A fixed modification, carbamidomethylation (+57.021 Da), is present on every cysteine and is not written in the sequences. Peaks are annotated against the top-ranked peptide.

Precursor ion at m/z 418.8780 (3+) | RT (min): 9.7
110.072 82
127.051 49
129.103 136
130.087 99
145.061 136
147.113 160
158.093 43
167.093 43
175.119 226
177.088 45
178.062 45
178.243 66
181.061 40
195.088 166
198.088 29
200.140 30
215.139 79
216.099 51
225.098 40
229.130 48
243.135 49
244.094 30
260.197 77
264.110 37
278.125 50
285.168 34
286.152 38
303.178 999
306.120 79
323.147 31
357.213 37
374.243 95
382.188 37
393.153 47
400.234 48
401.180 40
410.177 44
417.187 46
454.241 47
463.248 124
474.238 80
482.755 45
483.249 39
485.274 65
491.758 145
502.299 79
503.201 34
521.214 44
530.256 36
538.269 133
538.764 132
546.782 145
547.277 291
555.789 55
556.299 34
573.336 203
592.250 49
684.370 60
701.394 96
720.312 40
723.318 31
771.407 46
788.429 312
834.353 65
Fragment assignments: 147.113 (y(1)); 260.197 (y(2)); 374.243 (y(3)); 502.299 (y(4)); 573.336 (y(5)); 701.394 (y(6)); 788.429 (y(7)); 463.248 (y(8)²⁺); 491.758 (y(9)²⁺); 555.789 (y(10)²⁺); 145.061 (b(2)); 129.103 (y(1)-H2O); 130.087 (y(1)-NH3); 357.213 (y(3)-NH3); 485.274 (y(4)-NH3); 684.370 (y(6)-NH3); 771.407 (y(7)-NH3); 454.241 (y(8)-H2O²⁺); 482.755 (y(9)-H2O²⁺); 483.249 (y(9)-NH3²⁺); 546.782 (y(10)-H2O²⁺); 547.277 (y(10)-NH3²⁺); 127.051 (b(2)-H2O); 225.098 (b(5)-H2O²⁺); 167.093 (internal GH-CO); 195.088 (internal GH); 198.088 (internal SQ-H2O); 216.099 (internal SQ); 323.147 (internal QGH); 410.177 (internal SQGH); 110.072 (imm. H)
Peptide matches:
1. GSQGHSQAQNLK, probability 99%
Elemental formula: C50H83N19O19 | Precursor mass error: +0.7 ppm | Intensity explained: 52% | Bond coverage: 10 of 11 | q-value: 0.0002 | Precursor neutral mass: 1253.612 Da | Termini: one end was not made by the enzyme | Order not shown by the fragments: G1-S2

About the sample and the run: Species sampled: Moorella thermoacetica ATCC 39073. Sample conditions: strain: ATCC 39073. The peptides result from digestion with trypsin. Acquired on Orbitrap Fusion Lumos with HCD.